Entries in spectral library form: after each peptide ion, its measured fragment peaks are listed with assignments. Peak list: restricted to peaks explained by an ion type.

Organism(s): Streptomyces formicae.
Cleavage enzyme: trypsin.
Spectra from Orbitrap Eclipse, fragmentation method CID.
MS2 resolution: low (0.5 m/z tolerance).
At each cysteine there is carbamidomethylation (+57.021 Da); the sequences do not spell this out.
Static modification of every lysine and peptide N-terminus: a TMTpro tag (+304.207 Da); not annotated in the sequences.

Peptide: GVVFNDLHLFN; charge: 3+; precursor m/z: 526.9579
436.68   22 "y7++"
461.25   54 "b2"
468.72   31 "b6++"
510.28   78 "y8++"
560.36   141 "b3"
561.40   21 "b3 M+1"
593.82   25 "b8++"
643.37   21 "y5"
650.35   81 "b9++"
707.53   23 "b4"
723.94   999 "b10++"
758.43   26 "y6"
821.51   36 "b5"
872.47   35 "y7"
873.52   14 "y7 M+1"
P(correct): 99%